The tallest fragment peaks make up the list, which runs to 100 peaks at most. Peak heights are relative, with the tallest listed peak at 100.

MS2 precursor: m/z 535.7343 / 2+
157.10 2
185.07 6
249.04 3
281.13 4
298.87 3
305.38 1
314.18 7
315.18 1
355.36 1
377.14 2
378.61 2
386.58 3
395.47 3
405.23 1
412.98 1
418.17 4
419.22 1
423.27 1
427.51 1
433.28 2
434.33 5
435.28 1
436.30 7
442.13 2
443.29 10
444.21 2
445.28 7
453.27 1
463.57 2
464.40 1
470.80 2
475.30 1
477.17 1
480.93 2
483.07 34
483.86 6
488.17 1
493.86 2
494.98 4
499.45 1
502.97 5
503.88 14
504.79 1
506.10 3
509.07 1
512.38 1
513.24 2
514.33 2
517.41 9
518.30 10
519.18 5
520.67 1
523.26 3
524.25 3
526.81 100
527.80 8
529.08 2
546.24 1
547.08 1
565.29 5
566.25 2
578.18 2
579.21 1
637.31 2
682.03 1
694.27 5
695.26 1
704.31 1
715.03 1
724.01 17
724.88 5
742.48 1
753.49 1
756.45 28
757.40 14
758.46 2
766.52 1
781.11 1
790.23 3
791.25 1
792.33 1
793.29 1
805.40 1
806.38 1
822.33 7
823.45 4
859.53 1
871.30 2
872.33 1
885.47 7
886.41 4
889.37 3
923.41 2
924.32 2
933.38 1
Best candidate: M(ox)TQEFHVY (0.99)
Chemical formula: C48H67N11O15S
Calculated monoisotopic mass: 1069.4539 Da
Precursor error: +0.2 ppm
Share of listed intensity explained: 33%
Backbone bonds with an ion: 6 of 7
From protein: Aspartate aminotransferase (KP509_02G087300, A0A8T2VC47)
Observed mass: 1069.454 Da
Ions assigned: 249.04 = b2; 281.13 = y2; 377.14 = b3; 418.17 = y3; 419.22 = y3 M+1; 506.10 = b4; 526.81 = parent-H2O++; 565.29 = y4; 566.25 = y4 M+1; 694.27 = y5; 695.26 = y5 M+1; 790.23 = b6; 791.25 = b6 M+1; 822.33 = y6; 823.45 = y6 M+1; 889.37 = b7

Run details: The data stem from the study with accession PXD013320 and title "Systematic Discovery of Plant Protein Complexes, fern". The sample was obtained from Ceratopteris richardii. Proteins were proteolysed with trypsin. Mass spectrometer: Orbitrap Fusion. MS2 resolution: low (0.5 m/z tolerance).